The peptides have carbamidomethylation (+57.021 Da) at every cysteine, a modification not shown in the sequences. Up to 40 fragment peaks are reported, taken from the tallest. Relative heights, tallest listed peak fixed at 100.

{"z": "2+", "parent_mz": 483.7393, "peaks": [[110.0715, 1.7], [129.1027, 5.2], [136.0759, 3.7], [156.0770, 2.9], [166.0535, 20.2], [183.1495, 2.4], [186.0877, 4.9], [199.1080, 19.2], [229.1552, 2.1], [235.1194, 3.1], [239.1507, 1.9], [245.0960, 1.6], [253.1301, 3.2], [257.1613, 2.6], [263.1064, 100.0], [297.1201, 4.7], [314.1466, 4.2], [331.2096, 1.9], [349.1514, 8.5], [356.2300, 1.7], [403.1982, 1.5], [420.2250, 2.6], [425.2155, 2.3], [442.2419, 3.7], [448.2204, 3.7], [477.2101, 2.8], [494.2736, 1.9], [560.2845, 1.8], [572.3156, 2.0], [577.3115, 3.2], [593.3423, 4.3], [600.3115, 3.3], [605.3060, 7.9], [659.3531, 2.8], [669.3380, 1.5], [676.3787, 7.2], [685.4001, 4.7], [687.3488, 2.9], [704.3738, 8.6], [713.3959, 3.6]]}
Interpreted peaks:
y1 166.05
y2 263.11
b2 257.16
b4 442.24
b5 605.31
b6 704.37
y2-CH4SO 199.11
y2-H2O 245.10
b2-H2O 239.15
b4-NH3 425.22
b6-NH3 687.35
a5 577.31
a6 676.38
QG internal 186.09
QGQ internal 314.15
GQY internal 349.15
GQYV internal 448.22
QGQY internal 477.21
immonium Y 136.08
Top candidate: KQGQYVPM(ox) - very strong, 99%
Modified residues: oxidation on M8
Formula: C42H67N11O13S
Monoisotopic mass: 965.4641 Da
Bonds covered: 5 of 7
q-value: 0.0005
Protein match: ATP synthase subunit alpha, mitochondrial (atp-1, Q9XXK1)
Location: 457-464
Organism: Caenorhabditis elegans
Observed mass: 965.464 Da
Residues the ladder does not order: K1-Q2, G3-Q4

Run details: The origin of the sample is Caenorhabditis elegans. Proteins were subjected to digestion with chymotrypsin.